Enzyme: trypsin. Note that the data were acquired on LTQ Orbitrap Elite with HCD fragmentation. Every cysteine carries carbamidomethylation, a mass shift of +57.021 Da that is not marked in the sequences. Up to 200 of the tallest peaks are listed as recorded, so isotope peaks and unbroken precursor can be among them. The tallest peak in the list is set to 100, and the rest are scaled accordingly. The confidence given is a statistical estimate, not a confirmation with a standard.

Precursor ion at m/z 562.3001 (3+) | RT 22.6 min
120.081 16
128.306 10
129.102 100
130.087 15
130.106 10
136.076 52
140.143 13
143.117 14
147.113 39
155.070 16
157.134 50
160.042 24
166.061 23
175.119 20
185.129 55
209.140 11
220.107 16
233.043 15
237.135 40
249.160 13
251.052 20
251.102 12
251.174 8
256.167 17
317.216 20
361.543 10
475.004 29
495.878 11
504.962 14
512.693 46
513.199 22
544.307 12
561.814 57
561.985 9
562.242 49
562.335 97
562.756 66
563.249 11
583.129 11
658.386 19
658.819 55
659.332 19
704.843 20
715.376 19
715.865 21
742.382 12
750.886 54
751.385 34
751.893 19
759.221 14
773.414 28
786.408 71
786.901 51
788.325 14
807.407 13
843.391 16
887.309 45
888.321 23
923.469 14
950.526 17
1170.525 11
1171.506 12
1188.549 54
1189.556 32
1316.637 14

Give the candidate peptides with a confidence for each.
IAALKGDNEDQNVGIK
Estimated confidence: 0.99

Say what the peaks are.
m/z 129.102: y1-H2O
m/z 130.087: y1-NH3
m/z 130.106: y1-H2O+i
m/z 147.113: y1
m/z 157.134: a2
m/z 185.129: b2
m/z 256.167: b3
m/z 317.216: y3
m/z 658.386: y6
m/z 658.819: y12(2+)
m/z 704.843: b14-NH3(2+)
m/z 715.376: y13(2+)
m/z 742.382: y14-NH3(2+)
m/z 750.886: y14(2+)
m/z 751.385: y14(2+)+i
m/z 751.893: y14(2+)+2i
m/z 773.414: y7
m/z 786.408: y15(2+)
m/z 1170.525: y11-H2O
m/z 1171.506: y11-NH3
m/z 1188.549: y11
m/z 1189.556: y11+i
m/z 1316.637: y12

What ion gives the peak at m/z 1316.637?
What appears at m/z 1316.637 is y12, namely the last 12 residues (KGDNEDQNVGIK), charge 1+.